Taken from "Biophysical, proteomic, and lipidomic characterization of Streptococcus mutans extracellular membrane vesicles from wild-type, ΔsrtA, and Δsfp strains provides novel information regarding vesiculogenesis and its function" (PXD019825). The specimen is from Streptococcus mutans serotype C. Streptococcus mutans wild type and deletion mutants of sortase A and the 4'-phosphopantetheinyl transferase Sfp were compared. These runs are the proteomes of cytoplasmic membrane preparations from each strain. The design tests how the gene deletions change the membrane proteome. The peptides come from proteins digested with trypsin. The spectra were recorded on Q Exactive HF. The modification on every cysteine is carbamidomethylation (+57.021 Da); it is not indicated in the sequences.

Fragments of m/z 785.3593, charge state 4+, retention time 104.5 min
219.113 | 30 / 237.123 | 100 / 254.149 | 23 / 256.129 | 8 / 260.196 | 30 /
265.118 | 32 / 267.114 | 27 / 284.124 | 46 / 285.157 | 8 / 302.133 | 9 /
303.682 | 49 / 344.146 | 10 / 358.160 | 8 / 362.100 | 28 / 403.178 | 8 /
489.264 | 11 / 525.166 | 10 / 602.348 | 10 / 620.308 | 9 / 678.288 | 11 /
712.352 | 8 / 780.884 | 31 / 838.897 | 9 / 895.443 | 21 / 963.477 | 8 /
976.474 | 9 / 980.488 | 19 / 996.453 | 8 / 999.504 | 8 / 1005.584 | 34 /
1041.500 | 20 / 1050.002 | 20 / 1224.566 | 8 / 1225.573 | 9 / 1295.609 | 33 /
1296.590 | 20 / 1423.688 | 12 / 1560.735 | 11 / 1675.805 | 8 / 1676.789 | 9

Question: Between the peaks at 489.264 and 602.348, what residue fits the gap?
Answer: Gap 113.084: leucine or isoleucine (L/I), residue mass 113.084.

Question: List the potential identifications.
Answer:
- DSVTYMDDIFYLN(+0.98)HKAEDQSYINDLK, good, 95%

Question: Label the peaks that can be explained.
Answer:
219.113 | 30 ? / 237.123 | 100 ? / 254.149 | 23 ? / 256.129 | 8 ? / 260.196 | 30 y2 /
265.118 | 32 ? / 267.114 | 27 ? / 284.124 | 46 b3-H2O / 285.157 | 8 ? / 302.133 | 9 b3 /
303.682 | 49 ? / 344.146 | 10 internal DDI / 358.160 | 8 ? / 362.100 | 28 internal MDD / 403.178 | 8 b4 /
489.264 | 11 y4 / 525.166 | 10 ? / 602.348 | 10 y5 / 620.308 | 9 ? / 678.288 | 11 ? /
712.352 | 8 y12²⁺ / 780.884 | 31 y13²⁺ / 838.897 | 9 ? / 895.443 | 21 ? / 963.477 | 8 y8-NH3 /
976.474 | 9 y16²⁺ / 980.488 | 19 y8 / 996.453 | 8 ? / 999.504 | 8 ? / 1005.584 | 34 ? /
1041.500 | 20 y17-NH3²⁺ / 1050.002 | 20 y17²⁺ / 1224.566 | 8 y10 / 1225.573 | 9 y10 M+1 / 1295.609 | 33 y11 /
1296.590 | 20 ? / 1423.688 | 12 y12 / 1560.735 | 11 y13 / 1675.805 | 8 y14 / 1676.789 | 9 ?

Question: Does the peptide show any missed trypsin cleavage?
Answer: The number of missed sites is 1: after K15.

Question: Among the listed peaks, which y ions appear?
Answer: y2, y4, y5, y8, y10, y11, y12, y13, y14, y16 and y17.

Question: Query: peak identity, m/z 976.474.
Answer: m/z 976.474 is due to y16²⁺, that is, the last 16 residues (YLNHKAEDQSYINDLK), charge 2+.